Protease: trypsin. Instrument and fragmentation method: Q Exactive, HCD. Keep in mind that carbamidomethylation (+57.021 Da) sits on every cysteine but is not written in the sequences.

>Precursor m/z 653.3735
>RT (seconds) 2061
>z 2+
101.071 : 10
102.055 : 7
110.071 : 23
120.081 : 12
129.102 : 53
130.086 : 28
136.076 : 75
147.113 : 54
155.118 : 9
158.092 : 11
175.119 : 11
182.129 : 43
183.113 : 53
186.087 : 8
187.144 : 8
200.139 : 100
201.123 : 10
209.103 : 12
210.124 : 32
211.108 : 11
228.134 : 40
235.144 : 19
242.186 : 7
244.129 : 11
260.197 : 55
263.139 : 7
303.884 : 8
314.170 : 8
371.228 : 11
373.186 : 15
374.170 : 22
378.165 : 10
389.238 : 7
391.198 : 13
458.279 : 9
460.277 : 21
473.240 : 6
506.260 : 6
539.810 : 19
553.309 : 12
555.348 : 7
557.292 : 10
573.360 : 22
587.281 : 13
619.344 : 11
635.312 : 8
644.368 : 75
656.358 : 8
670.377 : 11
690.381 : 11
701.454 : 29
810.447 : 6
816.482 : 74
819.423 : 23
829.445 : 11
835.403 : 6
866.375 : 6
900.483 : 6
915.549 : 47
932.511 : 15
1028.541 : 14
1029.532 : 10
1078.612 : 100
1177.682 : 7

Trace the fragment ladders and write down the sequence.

The precursor's neutral mass is 1304.732 Da, given m/z 653.3735 and charge 2+.

y ions in order from the C-terminus, measured from water plus a proton (19.018):
y1 147.113: +128.095 = K
y2 260.197: +113.084 = L/I
y3 389.238: +129.041 = E
y4 460.277: +71.039 = A
y5 573.360: +113.083 = L/I
y6 701.454: +128.094 = K
y7 816.482: +115.028 = D
y8 915.549: +99.067 = V
y9 1078.612: +163.063 = Y
y10 1177.682: +99.070 = V
Subtract the last y ion from the whole peptide (MH+): 128.06 = Q

b series (read from the N-terminus; start 1.007, a proton):
b2 228.134: +227.127 = maybe A + R, or L/I + N, or Q + V; order not shown
b3 391.198: +163.064 = Y

Assigned peptide QVYVDKLAELK, theoretical mass 1304.734 Da. The mass differences alone cannot distinguish L from I.

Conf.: near certain
Interpreted peaks:
101.07	a(1)
102.06	imm. E
129.10	y(1)-H2O
130.09	y(1)-NH3
136.08	imm. Y
147.11	y(1)
200.14	a(2)
210.12	b(2)-H2O
211.11	b(2)-NH3
228.13	b(2)
235.14	internal VY-CO
242.19	y(2)-H2O
244.13	internal DK
260.20	y(2)
263.14	internal VY
314.17	internal LAE
371.23	y(3)-H2O
373.19	b(3)-H2O
374.17	b(3)-NH3
378.17	internal YVD
389.24	y(3)
391.20	b(3)
458.28	y(8)++
460.28	y(4)
473.24	b(4)-NH3
506.26	internal YVDK
539.81	y(9)++
555.35	y(5)-H2O
573.36	y(5)
587.28	b(5)-H2O
644.37	precursor-H2O++
701.45	y(6)
816.48	y(7)
829.45	b(7)-NH3
900.48	b(8)-NH3
915.55	y(8)
1028.54	b(9)-H2O
1029.53	b(9)-NH3
1078.61	y(9)
1177.68	y(10)